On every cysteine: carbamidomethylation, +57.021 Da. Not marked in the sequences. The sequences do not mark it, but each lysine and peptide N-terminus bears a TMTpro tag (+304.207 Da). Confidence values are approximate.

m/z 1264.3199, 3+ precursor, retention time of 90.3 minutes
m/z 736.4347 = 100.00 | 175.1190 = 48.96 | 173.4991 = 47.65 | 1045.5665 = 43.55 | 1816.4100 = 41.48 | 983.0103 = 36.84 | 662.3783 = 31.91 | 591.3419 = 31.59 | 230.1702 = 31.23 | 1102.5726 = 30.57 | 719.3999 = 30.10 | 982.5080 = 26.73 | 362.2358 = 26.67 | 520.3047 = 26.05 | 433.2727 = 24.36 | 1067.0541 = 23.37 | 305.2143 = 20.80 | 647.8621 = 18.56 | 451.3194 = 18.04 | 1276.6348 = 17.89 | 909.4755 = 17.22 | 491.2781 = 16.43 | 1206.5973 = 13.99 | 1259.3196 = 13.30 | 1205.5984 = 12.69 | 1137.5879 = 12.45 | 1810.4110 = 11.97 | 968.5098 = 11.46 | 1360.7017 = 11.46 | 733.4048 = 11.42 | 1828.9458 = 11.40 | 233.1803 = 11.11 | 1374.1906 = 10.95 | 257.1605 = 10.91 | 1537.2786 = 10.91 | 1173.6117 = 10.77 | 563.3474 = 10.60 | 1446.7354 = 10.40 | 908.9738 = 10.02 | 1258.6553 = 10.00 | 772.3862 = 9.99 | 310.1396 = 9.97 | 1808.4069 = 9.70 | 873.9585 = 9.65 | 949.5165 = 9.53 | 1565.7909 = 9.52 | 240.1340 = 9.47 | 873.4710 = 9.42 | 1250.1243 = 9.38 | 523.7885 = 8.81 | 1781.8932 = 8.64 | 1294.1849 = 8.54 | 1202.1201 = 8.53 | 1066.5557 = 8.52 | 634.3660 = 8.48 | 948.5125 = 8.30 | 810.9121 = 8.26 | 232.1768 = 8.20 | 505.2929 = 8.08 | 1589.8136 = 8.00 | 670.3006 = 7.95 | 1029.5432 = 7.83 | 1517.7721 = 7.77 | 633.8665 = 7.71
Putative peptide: GASAAGPGPAPRPPPCAFPAAAAGLACPPDYSLVVR, probability 99%
Mods: only the fixed ones
Formula: C163[13C]7H265N45[15N]2O47S2
Theoretical neutral mass: 3789.9408 Da
Matched intensity: 59%
Bonds covered: 19 of 35
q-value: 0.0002
Assignments: 175.12 = y1; 736.43 = y6; 948.51 = y8; 1045.57 = y9; 1205.60 = y10; 1276.63 = y11; 1446.74 = y13; 1517.77 = y14; 362.24 = b1; 433.27 = b2; 520.30 = b3; 591.34 = b4; 662.38 = b5; 719.40 = b6; 873.47 = b8; 647.86 = b12 2+; 908.97 = b17 2+; 982.51 = b18 2+; 1066.56 = b20 2+; 1137.59 = b22 2+; 257.16 = y2-NH3; 563.35 = a4; 1258.66 = prec-NH3 3+; 240.13 = int PAA; 310.14 = int PPD; 670.30 = int PPPCAF; 305.21 = cleaved tag; 909.48 = b17 2+ iso1; 949.52 = y8 iso1; 983.01 = b18 2+ iso1; 1206.60 = y10 iso1

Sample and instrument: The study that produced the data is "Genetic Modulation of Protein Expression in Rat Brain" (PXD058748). In terms of species, the sample is from Rattus norvegicus. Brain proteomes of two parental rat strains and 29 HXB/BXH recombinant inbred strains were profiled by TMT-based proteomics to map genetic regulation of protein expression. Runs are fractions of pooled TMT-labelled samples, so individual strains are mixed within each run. Sample details: material: whole brain. Digestion enzyme: trypsin. Instrument: Orbitrap Fusion, HCD.